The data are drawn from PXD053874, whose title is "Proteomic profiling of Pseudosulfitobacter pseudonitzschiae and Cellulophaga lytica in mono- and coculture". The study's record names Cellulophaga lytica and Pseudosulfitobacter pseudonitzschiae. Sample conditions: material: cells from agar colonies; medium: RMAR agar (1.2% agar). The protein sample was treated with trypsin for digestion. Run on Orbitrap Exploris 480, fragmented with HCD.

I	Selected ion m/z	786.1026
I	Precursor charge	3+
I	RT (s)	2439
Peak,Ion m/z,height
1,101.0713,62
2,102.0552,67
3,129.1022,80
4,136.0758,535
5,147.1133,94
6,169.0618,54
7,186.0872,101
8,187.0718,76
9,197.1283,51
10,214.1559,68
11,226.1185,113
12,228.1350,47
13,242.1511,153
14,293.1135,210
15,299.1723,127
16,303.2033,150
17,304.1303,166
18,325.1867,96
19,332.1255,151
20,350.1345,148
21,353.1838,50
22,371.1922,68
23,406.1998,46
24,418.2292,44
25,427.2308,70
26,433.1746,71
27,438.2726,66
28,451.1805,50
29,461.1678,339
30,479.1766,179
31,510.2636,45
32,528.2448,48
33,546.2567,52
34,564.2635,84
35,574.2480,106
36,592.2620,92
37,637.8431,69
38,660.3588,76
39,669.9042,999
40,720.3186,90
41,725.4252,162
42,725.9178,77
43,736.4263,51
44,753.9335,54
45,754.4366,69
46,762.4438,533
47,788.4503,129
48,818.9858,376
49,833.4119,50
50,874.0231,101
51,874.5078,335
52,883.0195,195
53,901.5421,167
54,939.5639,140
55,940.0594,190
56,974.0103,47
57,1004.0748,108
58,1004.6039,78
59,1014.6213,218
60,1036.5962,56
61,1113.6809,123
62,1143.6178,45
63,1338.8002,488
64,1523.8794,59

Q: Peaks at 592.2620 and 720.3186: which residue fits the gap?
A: The spacing comes out at 128.0566. That corresponds to glutamine (Q), residue mass 128.0586.

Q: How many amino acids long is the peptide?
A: Peptide length = 21 residues.

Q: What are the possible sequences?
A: EGYELQIGQPQVIIKEIDGVK - 99%

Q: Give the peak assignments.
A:
101.0713 imm Q
102.0552 a1+
129.1022 y1-H2O+
136.0758 imm Y
147.1133 y1+
169.0618 b2-H2O+
186.0872 int(GQ)
187.0718 b2+
214.1559 int(LQ-CO)
226.1185 int(QP)
228.1350 int(QV)
242.1511 int(LQ)
293.1135 int(YE)
299.1723 int(QIG)
303.2033 y3+
325.1867 int(PQV)
332.1255 b3-H2O+
350.1345 b3+
353.1838 int(ELQ-H2O)
371.1922 int(ELQ)
406.1998 int(YEL)
418.2292 y4+
427.2308 int(QIGQ)
438.2726 int(PQVI)
451.1805 a4+
461.1678 b4-H2O+
479.1766 b4+
564.2635 a5+
574.2480 b5-H2O+
592.2620 b5+
660.3588 y6+
669.9042 y12++
720.3186 b6+
725.4252 y13-NH3++
753.9335 y14-NH3++
754.4366 y14-NH3++ isotope
762.4438 y14++
788.4503 y7+
818.9858 y15++
833.4119 b7+
874.5078 y16-NH3++
883.0195 y16++
901.5421 y8+
939.5639 y17++
940.0594 y17++ isotope
1004.0748 y18++
1014.6213 y9+
1113.6809 y10+
1338.8002 y12+
1523.8794 y14+

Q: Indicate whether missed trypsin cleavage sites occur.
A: 1, located after K15.

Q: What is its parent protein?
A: Large ribosomal subunit assembly factor BipA (bipA, F0RG99, Cellulophaga lytica), residues 374 to 394.

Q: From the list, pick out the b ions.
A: b2, b3, b4, b5, b6 and b7.

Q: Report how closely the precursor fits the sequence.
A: The m/z should be 786.0968 in theory, so the error is +7.4 ppm.